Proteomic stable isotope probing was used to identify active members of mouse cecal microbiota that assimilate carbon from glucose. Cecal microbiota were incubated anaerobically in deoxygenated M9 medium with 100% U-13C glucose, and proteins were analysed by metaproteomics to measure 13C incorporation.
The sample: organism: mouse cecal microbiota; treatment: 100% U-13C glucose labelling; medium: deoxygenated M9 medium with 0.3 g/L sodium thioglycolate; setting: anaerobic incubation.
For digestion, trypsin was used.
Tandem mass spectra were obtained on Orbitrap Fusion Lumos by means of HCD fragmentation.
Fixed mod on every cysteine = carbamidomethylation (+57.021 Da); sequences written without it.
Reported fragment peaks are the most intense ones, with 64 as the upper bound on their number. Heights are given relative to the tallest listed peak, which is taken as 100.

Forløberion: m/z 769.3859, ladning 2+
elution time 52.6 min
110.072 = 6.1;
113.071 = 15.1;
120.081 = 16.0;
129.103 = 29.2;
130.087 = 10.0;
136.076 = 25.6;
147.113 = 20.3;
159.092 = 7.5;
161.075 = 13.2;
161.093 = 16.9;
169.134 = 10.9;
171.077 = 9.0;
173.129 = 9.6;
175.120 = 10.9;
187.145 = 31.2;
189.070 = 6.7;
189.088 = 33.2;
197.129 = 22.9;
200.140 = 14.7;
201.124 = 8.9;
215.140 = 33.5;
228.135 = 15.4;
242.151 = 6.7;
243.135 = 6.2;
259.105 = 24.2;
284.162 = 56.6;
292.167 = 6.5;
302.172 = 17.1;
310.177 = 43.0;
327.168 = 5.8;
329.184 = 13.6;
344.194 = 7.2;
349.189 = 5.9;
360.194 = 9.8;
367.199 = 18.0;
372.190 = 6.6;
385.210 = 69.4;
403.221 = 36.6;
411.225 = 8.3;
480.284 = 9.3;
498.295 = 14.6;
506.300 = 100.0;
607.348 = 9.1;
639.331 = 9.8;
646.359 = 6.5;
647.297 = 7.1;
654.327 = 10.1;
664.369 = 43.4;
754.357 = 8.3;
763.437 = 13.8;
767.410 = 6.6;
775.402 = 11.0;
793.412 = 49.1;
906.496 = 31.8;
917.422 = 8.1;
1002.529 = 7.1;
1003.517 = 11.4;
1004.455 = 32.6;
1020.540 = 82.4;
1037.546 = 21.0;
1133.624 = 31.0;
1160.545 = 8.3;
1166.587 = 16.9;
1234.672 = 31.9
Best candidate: SGNIEGGGVLGWTYK
ID confidence: almost certain
Elemental formula: C69H104N18O22
Calculated monoisotopic mass: 1536.7573 Da
Mass error: -0.0 ppm
Explained intensity: 19%
Bonds covered: 8 of 14
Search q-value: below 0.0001
Interpreted peaks: y1+ +K (147.11) | y2+ +Y (310.18) | y3+ +T (411.23) | y5+ +GW (654.33) | y6+ +L (767.41) | y10+ (1037.55) | y11+ +E (1166.59) | b3+ +SGN (259.11) | b4+ +I (372.19) | y1-H2O+ (129.10) | y1-NH3+ (130.09) | y2-H2O+ (292.17) | a4+ (344.19) | imm Y (136.08) | imm W (159.09)